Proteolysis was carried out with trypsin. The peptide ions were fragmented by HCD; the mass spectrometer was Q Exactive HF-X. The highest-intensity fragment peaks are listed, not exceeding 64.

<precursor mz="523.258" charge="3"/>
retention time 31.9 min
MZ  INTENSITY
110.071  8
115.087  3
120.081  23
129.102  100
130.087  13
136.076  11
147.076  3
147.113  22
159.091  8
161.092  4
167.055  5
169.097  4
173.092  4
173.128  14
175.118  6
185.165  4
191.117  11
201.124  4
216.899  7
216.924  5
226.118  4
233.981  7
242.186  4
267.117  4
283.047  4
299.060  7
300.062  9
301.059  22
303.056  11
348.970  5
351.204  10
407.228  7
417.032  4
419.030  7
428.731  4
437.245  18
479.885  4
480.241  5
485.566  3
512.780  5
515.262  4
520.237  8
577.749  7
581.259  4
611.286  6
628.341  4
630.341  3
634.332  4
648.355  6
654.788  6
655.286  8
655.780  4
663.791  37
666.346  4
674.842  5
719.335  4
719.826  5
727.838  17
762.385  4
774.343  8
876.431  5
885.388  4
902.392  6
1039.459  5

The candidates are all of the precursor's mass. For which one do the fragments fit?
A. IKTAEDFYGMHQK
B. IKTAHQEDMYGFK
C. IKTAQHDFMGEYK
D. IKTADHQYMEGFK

D, namely IKTADHQYMEGFK.

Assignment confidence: 99%
Interpreted peaks: 147.113 y1, 351.204 y3, 480.241 y4, 611.286 y5, 774.343 y6, 902.392 y7, 1039.459 y8, 520.237 y8++, 577.749 y9++, 663.791 y11++, 727.838 y12++, 242.186 b2, 666.346 b6, 129.102 y1-H2O, 130.087 y1-NH3, 885.388 y7-NH3, 654.788 y11-H2O++, 655.286 y11-NH3++, 719.335 y12-NH3++, 648.355 b6-H2O, 110.071 imm(H), 120.081 imm(F), 136.076 imm(Y)